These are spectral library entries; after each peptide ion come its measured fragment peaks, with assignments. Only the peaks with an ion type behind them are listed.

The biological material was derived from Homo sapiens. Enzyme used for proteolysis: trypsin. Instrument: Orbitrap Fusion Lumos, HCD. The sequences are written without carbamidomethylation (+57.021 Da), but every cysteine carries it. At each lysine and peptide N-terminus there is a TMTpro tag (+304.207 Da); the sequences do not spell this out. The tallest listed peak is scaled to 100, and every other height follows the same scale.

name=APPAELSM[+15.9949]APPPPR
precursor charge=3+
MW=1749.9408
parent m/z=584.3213
- 282.168|30 = y5(2+)
- 369.224|20 = y3
- 376.251|73 = b1
- 395.191|15 = int. PPAE
- 466.276|32 = y4
- 563.329|100 = y5
- 634.366|30 = y6
- 641.394|34 = b4
- 770.436|63 = b5
- 804.435|20 = y8-CH4SO
END
Match confidence: 0.99

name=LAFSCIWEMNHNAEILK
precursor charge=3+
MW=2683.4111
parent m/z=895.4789
- 110.071|43 = Imm-H
- 120.081|10 = Imm-F
- 159.091|41 = Imm-W
- 252.109|20 = int. NH
- 305.214|20 = intact tag
- 316.129|11 = int. WE
- 390.303|16 = a1
- 418.298|42 = b1
- 451.320|100 = y1
- 489.336|39 = b2
- 564.404|84 = y2
- 564.838|18 = y7(2+)
- 636.404|31 = b3
- 677.487|47 = y3
- 723.436|23 = b4
- 806.530|43 = y4
- 844.941|8 = y11(2+)
- 847.411|34 = b11(2+)
- 855.471|12 = a5
- 865.457|12 = b5-H2O
- 877.566|56 = y5
- 883.465|57 = b5
- 889.473|8 = p-H2O(3+)
- 889.802|44 = p-NH3(3+)
- 904.432|38 = b12(2+)
- 931.434|9 = b13-NH3(2+)
- 939.950|27 = b13(2+)
- 968.554|12 = a6
- 991.609|61 = y6
- 995.957|13 = b14-NH3(2+)
- 996.550|94 = b6
- 1004.471|37 = b14(2+)
- 1052.502|10 = b15-NH3(2+)
- 1061.015|15 = b15(2+)
- 1128.667|24 = y7
- 1134.066|9 = y16(2+)
- 1182.625|32 = b7
- 1242.711|16 = y8
- 1311.670|50 = b8
- 1373.751|12 = y9
- 1442.711|17 = b9
- 1502.793|8 = y10
- 1556.753|22 = b10
END
Match confidence: 0.99

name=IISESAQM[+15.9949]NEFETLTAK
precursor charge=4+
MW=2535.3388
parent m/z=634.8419
- 120.081|13 = Imm-F
- 226.082|5 = int. NE-H2O
- 244.092|6 = int. NE
- 249.123|4 = int. EF-CO
- 261.682|5 = y2(2+)
- 262.085|9 = int. M[+15.9949]N
- 277.118|8 = int. EF
- 305.214|8 = intact tag
- 360.155|6 = int. FET-H2O
- 373.117|6 = int. M[+15.9949]NE-H2O
- 378.165|5 = int. FET
- 390.303|9 = a1
- 391.128|11 = int. M[+15.9949]NE
- 391.160|6 = int. NEF
- 418.298|40 = b1
- 451.320|100 = y1
- 522.357|73 = y2
- 531.382|48 = b2
- 600.404|15 = b3-H2O
- 618.414|23 = b3
- 623.404|76 = y3
- 718.477|7 = y4-H2O
- 719.463|4 = y4-NH3
- 729.446|6 = b4-H2O
- 736.488|6 = y4
- 747.457|34 = b4
- 816.478|23 = b5-H2O
- 819.527|6 = y5-H2O
- 834.489|28 = b5
- 837.536|6 = y5
- 887.516|11 = b6-H2O
- 905.526|21 = b6
- 948.568|4 = y6-H2O
- 1015.575|4 = b7-H2O
- 1033.584|24 = b7
- 1180.618|7 = b8
END
Match confidence: 0.99

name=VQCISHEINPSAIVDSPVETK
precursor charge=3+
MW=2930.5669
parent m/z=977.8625
- 110.071|16 = Imm-H
- 305.214|5 = intact tag
- 369.212|6 = int. PSAI
- 404.282|11 = b1
- 439.268|7 = y5(2+)
- 451.320|24 = y1
- 506.271|14 = b6-H2O(2+)
- 515.277|25 = b6(2+)
- 532.341|6 = b2
- 552.367|28 = y2
- 579.798|100 = b7(2+)
- 583.307|5 = int. PSAIVD
- 636.340|39 = b8(2+)
- 663.400|4 = y3-H2O
- 681.410|29 = y3
- 684.852|6 = b9-NH3(2+)
- 692.372|12 = b3
- 693.361|82 = b9(2+)
- 741.889|4 = b10(2+)
- 742.389|8 = b10(2+) iso1
- 776.398|20 = b11-H2O(2+)
- 780.477|8 = y4
- 785.403|15 = b11(2+)
- 805.456|18 = b4
- 811.917|26 = b12-H2O(2+)
- 812.417|34 = b12-NH3(2+)
- 820.923|23 = b12(2+)
- 859.523|4 = y5-H2O
- 868.952|4 = b13-NH3(2+)
- 874.476|8 = b5-H2O
- 877.464|14 = b13(2+)
- 877.531|58 = y5
- 892.487|27 = b5
- 964.562|38 = y6
- 1029.546|8 = b6
- 1061.580|5 = y7-H2O
- 1079.589|34 = y7
- 1130.597|4 = a7
- 1158.588|15 = b7
- 1178.657|26 = y8
- 1271.674|13 = b8
- 1291.743|10 = y9
- 1362.782|5 = y10
- 1385.716|21 = b9
- 1546.865|9 = y12
END
Match confidence: 0.99